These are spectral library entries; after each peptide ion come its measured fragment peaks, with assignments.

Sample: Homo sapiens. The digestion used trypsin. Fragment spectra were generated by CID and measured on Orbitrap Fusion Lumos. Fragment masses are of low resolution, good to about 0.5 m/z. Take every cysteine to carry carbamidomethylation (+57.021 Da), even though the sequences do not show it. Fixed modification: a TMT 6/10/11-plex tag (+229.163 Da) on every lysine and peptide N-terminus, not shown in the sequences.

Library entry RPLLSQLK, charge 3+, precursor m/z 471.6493
(230.2 | 24)
(297.6 | 12)
(320.7 | 57)
(341.2 | 19)
(344.3 | 21)
(352.7 | 13) <y4^2>
(358.2 | 32) <a1 or y1-H2O>
(376.3 | 68) <y1>
(386.2 | 16) <b1>
(410.8 | 16)
(420.3 | 15)
(443.3 | 44)
(446.2 | 21)
(448.8 | 11)
(450.7 | 15)
(453.7 | 13)
(454.7 | 16)
(455.9 | 12)
(460.1 | 15)
(462.8 | 41) <b6^2>
(465.8 | 91)
(489.4 | 49) <y2>
(505.3 | 15)
(519.3 | 15) <b7^2>
(519.9 | 11)
(523.3 | 12)
(528.3 | 36)
(529.4 | 12)
(574.4 | 15)
(579.4 | 23) <b3-NH3>
(592.5 | 17)
(594.4 | 15)
(619.6 | 13)
(620.5 | 14)
(628.2 | 100)
(629.0 | 37)
(629.9 | 43)
(692.5 | 22)
(704.4 | 24) <y4>
(773.4 | 25)
Confidence: fairly high, 95%

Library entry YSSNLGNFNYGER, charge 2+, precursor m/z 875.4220
(393.2 | 29) <b1>
(452.4 | 12) <a2>
(507.4 | 14)
(524.2 | 14) <y4>
(584.3 | 13)
(681.4 | 57) <b4>
(682.3 | 14) <b4 M+1>
(766.6 | 28)
(785.4 | 25) <y6>
(794.5 | 60) <b5>
(826.4 | 20)
(828.2 | 24)
(829.2 | 53)
(833.6 | 20) <b6-H2O>
(851.4 | 37) <b6>
(857.5 | 52)
(860.6 | 16)
(866.7 | 100) <precursor-H2O^2>
(867.3 | 13)
(904.0 | 22)
(913.7 | 17)
(926.1 | 15)
(956.4 | 81) <y8>
(965.5 | 32) <b7>
(1060.9 | 15)
(1069.5 | 27) <y9>
(1112.6 | 26) <b8>
(1183.6 | 17) <y10>
(1226.6 | 26) <b9>
(1270.5 | 33) <y11>
(1357.7 | 99) <y12>
(1358.8 | 13) <y12 M+1>
(1389.5 | 22) <b10>
(1520.6 | 21)
(1575.8 | 46) <b12>
(1591.7 | 33)
(1592.7 | 51)
(1593.7 | 23)
(1595.7 | 34)
(1596.8 | 12)
Confidence: high, 99%

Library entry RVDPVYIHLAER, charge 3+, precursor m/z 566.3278
(193.7 | 2) <b1^2>
(229.3 | 2)
(251.7 | 3)
(264.7 | 8)
(286.7 | 3)
(299.1 | 2)
(300.8 | 100) <b3^2>
(301.7 | 3)
(369.3 | 2)
(376.2 | 2)
(452.2 | 2)
(455.4 | 2)
(480.6 | 2)
(488.2 | 2)
(509.3 | 2)
(514.4 | 2)
(524.9 | 2)
(527.2 | 4)
(536.9 | 4) <b7^2>
(545.5 | 4)
(549.4 | 4) <y9^2>
(555.0 | 3)
(557.8 | 2)
(572.4 | 2)
(577.2 | 3)
(586.4 | 16)
(600.3 | 3) <b3>
(605.5 | 2)
(658.6 | 2)
(661.9 | 3) <b9^2>
(682.5 | 2)
(691.3 | 16)
(691.9 | 2)
(762.2 | 8) <b11^2>
(770.5 | 2)
(771.2 | 5)
(772.1 | 3)
(1097.6 | 33) <y9>
(1098.6 | 26) <y9 M+1>
(1099.5 | 2)
Confidence: high, 99%

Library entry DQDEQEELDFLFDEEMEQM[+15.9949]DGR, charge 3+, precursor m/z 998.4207
(494.2 | 34) <y4>
(552.4 | 47)
(608.9 | 50)
(622.3 | 60) <y5>
(634.2 | 23)
(666.5 | 87)
(717.4 | 23) <b4>
(740.0 | 90)
(751.3 | 70) <y6>
(752.3 | 24) <y6 M+1>
(781.4 | 23)
(796.6 | 100) <b11^2>
(845.5 | 26) <b5>
(846.4 | 24)
(870.1 | 40) <b12^2>
(882.3 | 66) <y7>
(883.4 | 26) <y7 M+1>
(974.4 | 34) <b6>
(975.5 | 20) <b6 M+1>
(977.4 | 64)
(1011.4 | 28) <y8>
(1056.7 | 23) <b15^2>
(1103.5 | 43) <b7>
(1104.5 | 29) <b7 M+1>
(1122.4 | 27) <y9-H2O or b16^2>
(1216.6 | 53) <b8>
(1217.5 | 27) <b8 M+1>
(1237.5 | 21) <y10-H2O>
(1255.4 | 51) <y10>
(1256.5 | 34) <y10 M+1>
(1324.4 | 69) <b19^2>
(1325.0 | 32) <y21^2>
(1331.6 | 63) <b9>
(1332.6 | 30) <b9 M+1>
(1402.5 | 45) <y11>
(1403.5 | 31) <y11 M+1>
(1478.6 | 41) <b10>
(1479.6 | 31) <b10 M+1>
(1591.7 | 45) <b11>
(1592.7 | 39) <b11 M+1>
Confidence: high, 99%